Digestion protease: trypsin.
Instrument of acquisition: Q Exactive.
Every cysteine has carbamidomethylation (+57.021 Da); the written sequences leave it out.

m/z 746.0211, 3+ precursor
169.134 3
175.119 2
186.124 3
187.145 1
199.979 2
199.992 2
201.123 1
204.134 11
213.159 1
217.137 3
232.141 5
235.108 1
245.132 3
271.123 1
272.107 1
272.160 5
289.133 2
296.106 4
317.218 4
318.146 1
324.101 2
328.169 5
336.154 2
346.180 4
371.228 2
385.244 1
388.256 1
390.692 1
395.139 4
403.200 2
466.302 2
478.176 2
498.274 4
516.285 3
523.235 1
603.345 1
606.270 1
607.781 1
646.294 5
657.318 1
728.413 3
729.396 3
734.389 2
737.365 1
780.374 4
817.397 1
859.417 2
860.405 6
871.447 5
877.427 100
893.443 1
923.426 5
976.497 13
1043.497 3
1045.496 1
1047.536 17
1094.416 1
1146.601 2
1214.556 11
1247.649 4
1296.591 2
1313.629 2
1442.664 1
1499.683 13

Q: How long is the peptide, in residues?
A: It has 21 residues.

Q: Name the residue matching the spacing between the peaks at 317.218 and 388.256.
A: They sit 71.038 apart, and that matches alanine (A) (residue mass 71.037).

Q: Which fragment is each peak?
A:
1499.683  y15
204.134  y2
1214.556  y12
923.426  b8
272.160  internal TIG
871.447  y8
395.139  internal CYA
317.218  y3
186.124  y2-H2O
1043.497  y10
289.133  b2
1313.629  y13
371.228  y4-NH3
336.154  internal YAT
734.389  y7
1296.591  y13-NH3
606.270  b5-H2O
318.146  internal YAT-H2O
603.345  y6
737.365  b6
657.318  y13²⁺
1442.664  y14
272.107  b2-NH3
607.781  y12²⁺
271.123  b2-H2O
523.235  b4
388.256  y4

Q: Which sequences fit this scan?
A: KCYATIGEVGNGDHMNTALGK
Assignment confidence: 99%
Probably co-isolated: LMTVAVPPQHADGR [z=2] - y1 175.119, y2 232.141, b2 245.132, b3 346.180, b5 516.285, y7 780.374, y8 877.427, y9 976.497, y10 1047.536, y11 1146.601, y12 1247.649